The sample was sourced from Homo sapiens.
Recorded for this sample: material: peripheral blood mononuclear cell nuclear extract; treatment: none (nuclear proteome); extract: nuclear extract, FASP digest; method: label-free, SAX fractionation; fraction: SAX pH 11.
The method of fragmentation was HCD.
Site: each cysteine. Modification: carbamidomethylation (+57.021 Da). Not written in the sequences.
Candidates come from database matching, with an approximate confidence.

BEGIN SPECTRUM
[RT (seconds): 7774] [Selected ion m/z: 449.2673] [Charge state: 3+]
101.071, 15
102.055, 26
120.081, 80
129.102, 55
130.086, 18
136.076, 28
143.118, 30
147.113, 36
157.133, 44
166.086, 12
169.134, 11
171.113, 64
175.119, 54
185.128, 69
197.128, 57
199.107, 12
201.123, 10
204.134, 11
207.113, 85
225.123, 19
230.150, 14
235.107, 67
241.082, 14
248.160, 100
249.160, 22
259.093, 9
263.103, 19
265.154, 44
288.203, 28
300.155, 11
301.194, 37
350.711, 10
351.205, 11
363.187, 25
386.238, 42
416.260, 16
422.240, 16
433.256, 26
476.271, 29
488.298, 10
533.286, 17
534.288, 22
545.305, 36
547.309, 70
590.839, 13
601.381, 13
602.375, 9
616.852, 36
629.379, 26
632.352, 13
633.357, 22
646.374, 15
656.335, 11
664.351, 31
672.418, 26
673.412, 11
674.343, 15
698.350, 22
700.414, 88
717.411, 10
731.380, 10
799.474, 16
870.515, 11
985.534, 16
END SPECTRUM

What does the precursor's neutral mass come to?
Neutral mass = 3 × (m/z − 1.00728) = 1344.780 Da.

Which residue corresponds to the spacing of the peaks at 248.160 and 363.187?
The interval measures 115.027 and matches aspartate (D), residue mass 115.027.

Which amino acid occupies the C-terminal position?
Lysine, written K.

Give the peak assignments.
129.10 is y1-H2O, 130.09 is y1-NH3, 136.08 is imm Y, 147.11 is y1, 230.15 is y2-H2O, 248.16 is y2, 249.16 is a2, 265.15 is y5-H2O^2, 300.16 is int(ALD), 350.71 is b6^2, 363.19 is y3, 433.26 is b3, 476.27 is y4, 547.31 is y5, 601.38 is a5, 616.85 is y11^2, 629.38 is b5, 646.37 is y6, 672.42 is a6, 700.41 is b6, 717.41 is y7, 799.47 is b7, 870.52 is b8

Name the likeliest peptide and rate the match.
LYRPVAVALDTK
Est. probability: 99%

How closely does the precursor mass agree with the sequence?
Since the calculated m/z is 449.2661, the error works out to +2.6 ppm.